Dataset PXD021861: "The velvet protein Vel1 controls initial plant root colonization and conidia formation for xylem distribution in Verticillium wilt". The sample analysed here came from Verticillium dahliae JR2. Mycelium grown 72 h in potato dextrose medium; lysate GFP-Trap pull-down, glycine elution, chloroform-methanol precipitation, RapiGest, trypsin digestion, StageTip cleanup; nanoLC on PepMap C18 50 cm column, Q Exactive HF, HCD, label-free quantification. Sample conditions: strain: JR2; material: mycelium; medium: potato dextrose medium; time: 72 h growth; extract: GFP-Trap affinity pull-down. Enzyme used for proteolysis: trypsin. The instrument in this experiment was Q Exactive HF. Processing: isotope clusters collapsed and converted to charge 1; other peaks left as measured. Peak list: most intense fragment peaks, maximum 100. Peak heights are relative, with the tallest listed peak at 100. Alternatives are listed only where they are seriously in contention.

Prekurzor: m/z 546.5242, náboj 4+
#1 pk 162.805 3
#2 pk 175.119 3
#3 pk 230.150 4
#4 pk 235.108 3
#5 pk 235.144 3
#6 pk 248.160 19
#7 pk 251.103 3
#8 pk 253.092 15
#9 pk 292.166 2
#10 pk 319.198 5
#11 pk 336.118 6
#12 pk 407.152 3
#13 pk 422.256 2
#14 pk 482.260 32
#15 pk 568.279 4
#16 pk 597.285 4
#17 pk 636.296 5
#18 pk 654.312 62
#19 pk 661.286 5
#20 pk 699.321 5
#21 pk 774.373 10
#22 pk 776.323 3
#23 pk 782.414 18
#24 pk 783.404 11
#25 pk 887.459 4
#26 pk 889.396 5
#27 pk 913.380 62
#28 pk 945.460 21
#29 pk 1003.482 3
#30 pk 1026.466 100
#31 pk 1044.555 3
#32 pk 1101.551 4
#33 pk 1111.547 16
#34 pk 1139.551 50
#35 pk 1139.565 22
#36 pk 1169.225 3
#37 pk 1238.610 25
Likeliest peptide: HDYRPEDLIVYKGDYATK
Certainty: 99%
Alternatives: none
Chemical formula: C99H147N25O31 | Theoretical neutral mass: 2182.0695 Da | Intensity explained: 83% | Backbone bonds with an ion: 11 of 17 | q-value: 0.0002 | Order taken from the database: H1-D2, Y3-D7, T17-K18
Identified fragments: 230.150 -> y2-H2O, 235.108 -> int YA, 248.160 -> y2, 253.092 -> b2, 292.166 -> int YK, 319.198 -> y3, 336.118 -> int GDY, 482.260 -> y4, 597.285 -> y5, 636.296 -> y6-H2O, 654.312 -> y6, 782.414 -> y7, 913.380 -> b7, 945.460 -> y8, 1026.466 -> b8, 1044.555 -> y9, 1111.547 -> a9, 1139.551 -> b9, 1238.610 -> b10